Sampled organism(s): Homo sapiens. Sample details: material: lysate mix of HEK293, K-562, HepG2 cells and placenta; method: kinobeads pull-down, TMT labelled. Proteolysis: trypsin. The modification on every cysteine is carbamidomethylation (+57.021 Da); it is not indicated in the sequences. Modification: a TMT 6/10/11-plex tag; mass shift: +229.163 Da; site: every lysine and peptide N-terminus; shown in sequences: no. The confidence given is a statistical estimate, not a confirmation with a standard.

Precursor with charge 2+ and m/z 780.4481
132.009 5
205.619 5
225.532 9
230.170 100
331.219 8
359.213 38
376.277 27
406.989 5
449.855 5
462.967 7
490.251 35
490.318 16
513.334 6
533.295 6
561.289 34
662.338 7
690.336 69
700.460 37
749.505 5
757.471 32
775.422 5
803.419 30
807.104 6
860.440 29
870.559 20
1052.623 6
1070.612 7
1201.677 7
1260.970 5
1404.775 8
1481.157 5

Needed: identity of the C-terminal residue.
That is lysine (K).

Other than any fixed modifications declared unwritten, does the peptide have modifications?
No, none.

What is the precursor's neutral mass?
First m/z − 1.00728, then × 2: 1558.882 Da.

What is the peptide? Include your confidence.
EMAELGPLNK (confidence 0.99)

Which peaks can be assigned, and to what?
376.277 (y1); 490.318 (y2); 700.460 (y4); 757.471 (y5); 870.559 (y6); 1201.677 (y9); 359.213 (b1); 490.251 (b2); 561.289 (b3); 690.336 (b4); 803.419 (b5); 860.440 (b6); 1052.623 (y8-H2O); 331.219 (a1); 533.295 (a3); 662.338 (a4); 775.422 (a5); 230.170 (tag ion)

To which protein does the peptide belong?
Tyrosine-protein kinase SYK (SYK, P43405), residues 449 to 458.

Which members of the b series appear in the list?
b1, b2, b3, b4, b5 and b6.

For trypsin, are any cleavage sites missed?
There are none.